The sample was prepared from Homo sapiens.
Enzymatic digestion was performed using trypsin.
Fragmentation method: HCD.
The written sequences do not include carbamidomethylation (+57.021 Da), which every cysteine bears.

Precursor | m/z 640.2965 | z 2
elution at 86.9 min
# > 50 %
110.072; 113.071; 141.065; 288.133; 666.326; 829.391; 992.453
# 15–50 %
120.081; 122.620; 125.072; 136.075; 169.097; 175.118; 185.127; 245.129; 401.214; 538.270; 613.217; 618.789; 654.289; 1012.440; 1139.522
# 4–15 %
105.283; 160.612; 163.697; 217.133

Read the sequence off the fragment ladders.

The precursor sits at m/z 640.2965 with charge 2+, so the neutral mass is 1278.578 Da.

y ladder, read from the C-terminal end, beginning with water plus a proton (19.018):
y1 175.118: +156.100 = R
y3 401.214: +226.096 = a gap consistent with E + P
y4 538.270: +137.056 = H
y5 666.326: +128.056 = Q
y6 829.391: +163.065 = Y
y7 992.453: +163.062 = Y
y8 1139.522: +147.069 = F
From the final y ion to the full peptide (MH+): 140.06 = P with the terminal +43.01

From a start of one proton (1.007), the b ions read from the N-terminal end:
b1 141.065: +140.058 = P with the terminal +43.01
b2 288.133: +147.068 = F

That gives [Carbamyl]-PFYYQH{226.096}R; these steps do not settle the rest.

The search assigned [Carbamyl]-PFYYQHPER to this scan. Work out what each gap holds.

PE accounts for the 226.096 gap (calc. 226.095).
The whole peptide comes to 1278.578 Da, against 1278.578 measured.

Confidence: 99%
Peak identities: 110.072 -> Imm-H; 113.071 -> a1; 120.081 -> Imm-F; 136.075 -> Imm-Y; 141.065 -> b1; 175.118 -> y1; 288.133 -> b2; 401.214 -> y3; 538.270 -> y4; 666.326 -> y5; 829.391 -> y6; 992.453 -> y7; 1139.522 -> y8